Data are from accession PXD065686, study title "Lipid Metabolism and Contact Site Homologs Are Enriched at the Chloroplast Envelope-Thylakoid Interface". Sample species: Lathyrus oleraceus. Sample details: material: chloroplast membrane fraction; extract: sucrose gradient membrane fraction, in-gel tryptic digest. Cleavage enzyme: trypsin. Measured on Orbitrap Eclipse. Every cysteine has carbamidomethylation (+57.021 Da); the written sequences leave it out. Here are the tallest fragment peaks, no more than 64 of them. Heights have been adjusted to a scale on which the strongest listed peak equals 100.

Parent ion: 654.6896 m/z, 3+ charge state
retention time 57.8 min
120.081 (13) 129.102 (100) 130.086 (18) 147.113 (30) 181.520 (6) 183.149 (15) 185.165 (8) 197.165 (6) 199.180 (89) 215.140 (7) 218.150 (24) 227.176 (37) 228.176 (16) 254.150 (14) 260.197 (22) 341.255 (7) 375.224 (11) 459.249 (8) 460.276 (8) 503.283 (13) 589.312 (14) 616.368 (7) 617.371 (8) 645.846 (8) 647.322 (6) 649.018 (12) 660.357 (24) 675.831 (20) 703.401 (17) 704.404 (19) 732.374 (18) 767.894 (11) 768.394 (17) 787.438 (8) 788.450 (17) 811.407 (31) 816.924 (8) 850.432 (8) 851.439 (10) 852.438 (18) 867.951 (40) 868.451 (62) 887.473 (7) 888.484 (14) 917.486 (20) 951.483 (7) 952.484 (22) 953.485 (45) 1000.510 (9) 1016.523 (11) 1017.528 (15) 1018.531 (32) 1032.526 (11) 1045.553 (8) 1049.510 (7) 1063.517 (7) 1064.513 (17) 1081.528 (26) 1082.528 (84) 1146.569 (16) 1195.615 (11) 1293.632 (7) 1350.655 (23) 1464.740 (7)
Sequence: KVLSALGFNDEKAEEIAK (high)
Mods: none
Calculated mass: 1961.0470 Da
Precursor mass error: +0.0 ppm
Explained intensity: 45%
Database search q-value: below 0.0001
Neutral mass: 1961.047 Da
Fragment matches: 147.113 [y1], 218.150 [y2], 460.276 [y4], 589.312 [y5], 660.357 [y6], 788.450 [y7], 917.486 [y8], 459.249 [y8(2+)], 1032.526 [y9], 1146.569 [y10], 1293.632 [y11], 647.322 [y11(2+)], 1350.655 [y12], 675.831 [y12(2+)], 732.374 [y13(2+)], 767.894 [y14(2+)], 811.407 [y15(2+)], 867.951 [y16(2+)], 341.255 [b3], 129.102 [y1-H2O], 130.086 [y1-NH3], 649.018 [parent-NH3(3+)], 120.081 [F immonium], 768.394 [y14(2+) 13C], 868.451 [y16(2+) 13C]
Further peaks fit a co-eluting peptide: LLETM[Oxidation]SLQDIK (2+), giving 227.176 [b2], 260.197 [y2], 375.224 [y3], 503.283 [y4], 616.368 [y5], 703.401 [y6], 850.432 [y7], 951.483 [y8]